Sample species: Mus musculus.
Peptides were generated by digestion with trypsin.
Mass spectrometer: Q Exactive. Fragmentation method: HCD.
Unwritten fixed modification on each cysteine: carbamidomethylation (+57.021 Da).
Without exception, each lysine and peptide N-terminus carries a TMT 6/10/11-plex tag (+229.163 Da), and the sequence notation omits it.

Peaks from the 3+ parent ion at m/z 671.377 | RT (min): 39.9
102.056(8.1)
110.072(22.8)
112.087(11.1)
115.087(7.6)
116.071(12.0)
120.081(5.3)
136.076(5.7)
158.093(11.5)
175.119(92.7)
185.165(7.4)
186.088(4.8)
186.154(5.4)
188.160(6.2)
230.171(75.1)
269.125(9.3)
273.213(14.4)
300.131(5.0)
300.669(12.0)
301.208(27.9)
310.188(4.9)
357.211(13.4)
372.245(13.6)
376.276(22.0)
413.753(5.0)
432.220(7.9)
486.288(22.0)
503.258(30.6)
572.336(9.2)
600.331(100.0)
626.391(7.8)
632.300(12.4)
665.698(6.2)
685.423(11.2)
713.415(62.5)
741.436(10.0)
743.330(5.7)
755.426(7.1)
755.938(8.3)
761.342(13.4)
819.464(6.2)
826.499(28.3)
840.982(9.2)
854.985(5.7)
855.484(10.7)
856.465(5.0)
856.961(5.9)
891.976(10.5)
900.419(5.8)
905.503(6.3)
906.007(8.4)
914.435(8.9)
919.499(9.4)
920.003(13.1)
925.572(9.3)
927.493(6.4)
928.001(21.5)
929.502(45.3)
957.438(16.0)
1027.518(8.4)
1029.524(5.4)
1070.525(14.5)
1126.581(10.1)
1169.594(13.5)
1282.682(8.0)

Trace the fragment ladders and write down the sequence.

From precursor m/z 671.377 and charge 3+, the neutral mass comes to 2011.109 Da.

y ladder as read from the C-terminus, with water plus a proton (19.018) as the base:
y1 175.119: +156.101 = R
y 432.220: +257.101 = possibly A + W, or C(+57.02) + P, or E + Q
y 503.258: +71.038 = A
y 632.300: +129.042 = E
y 761.342: +129.042 = E
Step from the final y ion to the whole peptide (MH+): 1250.77 = unidentified residues

b ladder, starting at 1.007 for a proton, read from the N-terminus:
b1 301.208: +300.201 = A with the terminal +229.16
b2 372.245: +71.037 = A
b3 486.288: +114.043 = N
b4 600.331: +114.043 = N
b5 713.415: +113.084 = L/I
b6 826.499: +113.084 = L/I
b7 925.572: +99.073 = V

Across the two ladders, b 925.572 to the complement of y 761.342: 326.21 = unidentified residues

So far the sequence reads AANNLLV{326.21}EEA{257.101}R, with masses in place of the unread parts. Each L may be isoleucine.

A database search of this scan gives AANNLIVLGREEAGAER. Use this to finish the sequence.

The gap of 326.21 is LGR, calculated 326.207.
The gap of 257.101 is GAE, calculated 257.101.
Peptide mass: 2011.101 Da (calculated).

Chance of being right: 0.99
Fragment annotation: 102.056 (E immonium); 112.087 (R-NH3 immonium); 158.093 (y1-NH3); 175.119 (y1); 186.088 (AN internal); 230.171 (intact tag); 273.213 (a1); 300.131 (ANN internal); 301.208 (b1); 372.245 (b2); 432.220 (y4); 486.288 (b3); 503.258 (y5); 572.336 (a4); 600.331 (b4); 626.391 (b10++); 632.300 (y6); 665.698 (p-NH3+++); 685.423 (a5); 713.415 (b5); 743.330 (y7-H2O); 761.342 (y7); 819.464 (b14++); 826.499 (b6); 854.985 (b15++); 855.484 (b15++ M+1); 856.465 (y16++); 856.961 (y16++ M+1); 900.419 (y8-NH3); 919.499 (b16++); 920.003 (b16++ M+1); 925.572 (b7); 957.438 (y9-NH3); 1070.525 (y10-NH3); 1169.594 (y11-NH3); 1282.682 (y12-NH3)